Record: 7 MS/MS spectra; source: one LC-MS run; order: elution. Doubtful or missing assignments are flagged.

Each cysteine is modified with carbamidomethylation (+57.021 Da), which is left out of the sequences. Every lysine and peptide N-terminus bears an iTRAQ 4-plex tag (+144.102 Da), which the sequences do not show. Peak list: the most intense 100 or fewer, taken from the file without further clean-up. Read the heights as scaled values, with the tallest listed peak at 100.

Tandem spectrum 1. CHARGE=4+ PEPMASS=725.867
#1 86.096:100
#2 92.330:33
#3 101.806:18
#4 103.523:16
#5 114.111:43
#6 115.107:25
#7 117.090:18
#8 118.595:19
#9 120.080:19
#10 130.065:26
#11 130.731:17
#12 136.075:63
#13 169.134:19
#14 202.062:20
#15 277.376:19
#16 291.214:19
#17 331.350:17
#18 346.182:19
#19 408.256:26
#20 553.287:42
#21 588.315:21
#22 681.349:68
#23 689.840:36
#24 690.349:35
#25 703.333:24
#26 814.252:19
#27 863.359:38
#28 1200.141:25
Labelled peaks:
- 86.10: immonium L/I
- 136.08: immonium Y
- 114.11: reporter ion
- 553.29: b7++
- 863.36: y7
- 689.84: b9++
- 115.11: reporter ion
- 703.33: y6
- 588.32: y5
- 346.18: y3
- 120.08: immonium F
Possible sequences:
* KEPEAFDWSPVVTYVCDLEGNR at M+1 | probable
Bond coverage: 6 of 21

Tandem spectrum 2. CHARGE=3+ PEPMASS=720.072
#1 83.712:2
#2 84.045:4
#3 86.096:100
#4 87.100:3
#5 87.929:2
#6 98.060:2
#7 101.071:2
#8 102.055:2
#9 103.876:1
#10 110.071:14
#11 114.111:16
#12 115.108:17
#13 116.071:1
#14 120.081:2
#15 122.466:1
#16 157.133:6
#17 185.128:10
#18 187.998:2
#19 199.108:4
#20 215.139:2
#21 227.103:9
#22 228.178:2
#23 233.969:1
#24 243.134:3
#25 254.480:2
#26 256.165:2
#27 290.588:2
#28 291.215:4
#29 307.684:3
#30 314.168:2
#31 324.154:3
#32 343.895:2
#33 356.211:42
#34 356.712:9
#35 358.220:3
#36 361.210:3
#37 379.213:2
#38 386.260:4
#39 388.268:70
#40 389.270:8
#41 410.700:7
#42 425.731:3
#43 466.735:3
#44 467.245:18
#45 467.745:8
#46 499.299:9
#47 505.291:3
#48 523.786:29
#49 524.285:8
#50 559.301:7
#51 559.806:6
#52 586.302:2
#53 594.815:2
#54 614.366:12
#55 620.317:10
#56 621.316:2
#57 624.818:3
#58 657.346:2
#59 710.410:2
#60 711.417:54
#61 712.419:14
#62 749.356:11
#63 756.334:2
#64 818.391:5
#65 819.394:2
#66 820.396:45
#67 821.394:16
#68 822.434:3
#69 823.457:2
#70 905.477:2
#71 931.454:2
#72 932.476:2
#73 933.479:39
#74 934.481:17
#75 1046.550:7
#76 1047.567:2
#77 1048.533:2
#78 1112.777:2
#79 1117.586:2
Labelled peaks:
- 86.10: immonium L/I
- 467.25: b3
- 115.11: reporter ion
- 114.11: reporter ion
- 110.07: immonium H
- 84.05: immonium Q-NH3
- 87.10: immonium L/I M+1
- 358.22: y6++
- 101.07: immonium Q
Possible sequences:
* QHGAGVRHAGVQTSRPISR | outside chance

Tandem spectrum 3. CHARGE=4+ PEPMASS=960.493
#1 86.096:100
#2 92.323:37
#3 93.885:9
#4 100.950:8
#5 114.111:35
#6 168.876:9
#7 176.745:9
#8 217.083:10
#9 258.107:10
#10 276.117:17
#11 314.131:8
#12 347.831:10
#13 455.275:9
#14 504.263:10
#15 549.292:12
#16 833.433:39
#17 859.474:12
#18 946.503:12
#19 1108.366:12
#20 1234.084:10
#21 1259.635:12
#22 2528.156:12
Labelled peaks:
- 86.10: immonium L/I
- 833.43: y8
- 114.11: reporter ion
- 1259.64: y12
- 549.29: y5
- 217.08: internal-DT
Possible sequences:
* EIGNCTQITNLDLQHNELLDLPDTIGNLSSLSR at M+1 | outside chance
* EIGNCTQITNLDLQHN[Deamidated]ELLDLPDTIGNLSSLSR | outside chance
* EIGNCTQITN[Deamidated]LDLQHNELLDLPDTIGNLSSLSR | outside chance
* EIGN[Deamidated]CTQITNLDLQHNELLDLPDTIGNLSSLSR | outside chance
A deamidated peptide is hard to tell from a heavier isotope of the unmodified one.

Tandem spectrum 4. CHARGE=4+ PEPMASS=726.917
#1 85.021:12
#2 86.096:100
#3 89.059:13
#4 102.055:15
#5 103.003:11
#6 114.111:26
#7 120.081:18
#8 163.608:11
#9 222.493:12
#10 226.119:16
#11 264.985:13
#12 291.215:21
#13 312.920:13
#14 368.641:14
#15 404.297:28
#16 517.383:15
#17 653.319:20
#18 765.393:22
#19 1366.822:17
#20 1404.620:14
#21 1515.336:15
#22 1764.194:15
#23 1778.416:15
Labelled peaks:
- 86.10: immonium L/I
- 404.30: y2
- 114.11: reporter ion
- 765.39: b11++
- 291.22: y1
- 120.08: immonium F
- 517.38: y3
- 102.06: immonium E
Possible sequences:
* KPLHYAADCGQLEILEFLLLK at M+1 | uncertain

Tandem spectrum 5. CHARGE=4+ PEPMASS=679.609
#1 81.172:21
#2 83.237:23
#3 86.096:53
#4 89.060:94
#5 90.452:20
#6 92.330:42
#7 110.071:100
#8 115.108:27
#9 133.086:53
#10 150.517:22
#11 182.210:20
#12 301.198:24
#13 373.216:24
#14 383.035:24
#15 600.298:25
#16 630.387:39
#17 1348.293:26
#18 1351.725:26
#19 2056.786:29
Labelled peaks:
- 110.07: immonium H
- 86.10: immonium L/I
- 630.39: y4
- 115.11: reporter ion
- 600.30: b9++
Possible sequences:
* DAVQDFLHEIYFLPDHPELK at M+1 | uncertain

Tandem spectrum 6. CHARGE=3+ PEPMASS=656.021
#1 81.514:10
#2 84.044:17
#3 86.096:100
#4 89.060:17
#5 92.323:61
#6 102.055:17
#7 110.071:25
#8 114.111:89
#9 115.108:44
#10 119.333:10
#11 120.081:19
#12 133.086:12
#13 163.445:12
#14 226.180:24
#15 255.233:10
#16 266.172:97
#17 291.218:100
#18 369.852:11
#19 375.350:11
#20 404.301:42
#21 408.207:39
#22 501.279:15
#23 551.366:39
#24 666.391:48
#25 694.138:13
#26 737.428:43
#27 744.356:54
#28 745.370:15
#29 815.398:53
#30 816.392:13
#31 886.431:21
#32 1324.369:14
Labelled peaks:
- 86.10: immonium L/I
- 291.22: y1
- 114.11: reporter ion
- 744.36: b5
- 815.40: b6
- 666.39: y4
- 115.11: reporter ion
- 737.43: y5
- 404.30: y2
- 551.37: y3
- 886.43: b7
- 120.08: immonium F
- 102.06: immonium E
- 84.04: immonium E-H2O
- 501.28: b3
Possible sequences:
* NELNEAAETLAN[Deamidated]FLK | probable
Bond coverage: 9 of 14

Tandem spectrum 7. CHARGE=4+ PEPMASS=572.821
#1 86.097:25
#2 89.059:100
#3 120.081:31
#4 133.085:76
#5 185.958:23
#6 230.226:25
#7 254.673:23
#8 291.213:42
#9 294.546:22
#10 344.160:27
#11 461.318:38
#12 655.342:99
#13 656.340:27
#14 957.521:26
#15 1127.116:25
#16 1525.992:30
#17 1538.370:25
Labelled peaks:
- 655.34: b10++
- 291.21: y1
- 461.32: y3
- 120.08: immonium F
- 86.10: immonium L/I
Possible sequences:
* TSQDLIHQLEVFAAEGLK at M+1 | uncertain

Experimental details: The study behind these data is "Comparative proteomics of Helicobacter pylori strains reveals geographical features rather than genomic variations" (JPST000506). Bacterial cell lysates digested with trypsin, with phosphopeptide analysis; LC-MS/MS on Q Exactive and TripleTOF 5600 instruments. Experimental condition: organism: Helicobacter pylori. The digestion used trypsin.